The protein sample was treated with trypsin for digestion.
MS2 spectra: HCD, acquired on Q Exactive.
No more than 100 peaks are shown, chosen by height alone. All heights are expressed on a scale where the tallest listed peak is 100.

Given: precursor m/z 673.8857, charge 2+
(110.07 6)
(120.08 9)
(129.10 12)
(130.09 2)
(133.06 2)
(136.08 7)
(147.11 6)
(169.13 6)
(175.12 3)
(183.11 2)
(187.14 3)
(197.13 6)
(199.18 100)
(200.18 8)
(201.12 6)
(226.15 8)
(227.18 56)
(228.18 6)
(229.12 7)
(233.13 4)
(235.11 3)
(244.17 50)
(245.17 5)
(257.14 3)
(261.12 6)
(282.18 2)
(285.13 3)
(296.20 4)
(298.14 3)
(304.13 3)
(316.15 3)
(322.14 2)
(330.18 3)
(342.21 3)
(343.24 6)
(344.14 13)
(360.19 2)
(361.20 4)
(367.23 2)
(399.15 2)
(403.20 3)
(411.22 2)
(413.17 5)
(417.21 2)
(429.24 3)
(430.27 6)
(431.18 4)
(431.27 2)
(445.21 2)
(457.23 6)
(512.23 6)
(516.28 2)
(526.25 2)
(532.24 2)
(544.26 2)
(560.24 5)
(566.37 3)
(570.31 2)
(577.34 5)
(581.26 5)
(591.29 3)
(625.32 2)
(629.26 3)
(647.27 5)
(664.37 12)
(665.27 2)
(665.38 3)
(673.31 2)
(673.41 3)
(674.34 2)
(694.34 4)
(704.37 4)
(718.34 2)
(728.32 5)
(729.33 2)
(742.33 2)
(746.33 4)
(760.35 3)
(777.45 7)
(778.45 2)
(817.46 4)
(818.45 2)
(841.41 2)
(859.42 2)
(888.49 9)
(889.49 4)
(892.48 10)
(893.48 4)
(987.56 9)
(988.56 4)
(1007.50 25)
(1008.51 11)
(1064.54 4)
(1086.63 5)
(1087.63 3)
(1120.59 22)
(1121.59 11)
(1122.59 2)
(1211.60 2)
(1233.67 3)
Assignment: LLIDDLSFSVPK, probability 0.99
Elemental formula: C63H103N13O19
Mass error: +5.6 ppm
Bond coverage: 11 of 11
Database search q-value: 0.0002
Measured neutral mass: 1345.757 Da
Assigned peaks:
mz,ion
120.08,imm. F
129.10,y(1)-H2O+
130.09,y(1)-NH3+
147.11,y(1)+
169.13,int(VP-CO)
183.11,int(LS-H2O)
197.13,int(VP)
199.18,a(2)+
200.18,a(2)+ isotope
201.12,int(LS)
226.15,y(2)-H2O+
227.18,b(2)+
228.18,b(2)+ isotope
229.12,int(ID)
235.11,int(SF)
244.17,y(2)+
245.17,y(2)+ isotope
298.14,int(DLS-H2O)
304.13,int(SFS-H2O)
316.15,int(DLS)
322.14,int(SFS)
343.24,y(3)+
344.14,int(IDD)
430.27,y(4)+
431.18,int(DDLS)
431.27,y(4)+ isotope
457.23,int(LIDD)
570.31,b(5)+
577.34,y(5)+
664.37,y(6)+
665.38,b(6)-H2O+
777.45,y(7)+
778.45,y(7)+ isotope
892.48,y(8)+
893.48,y(8)+ isotope
1007.50,y(9)+
1008.51,y(9)+ isotope
1120.59,y(10)+
1121.59,y(10)+ isotope
1122.59,y(10)+ 2nd isotope
1233.67,y(11)+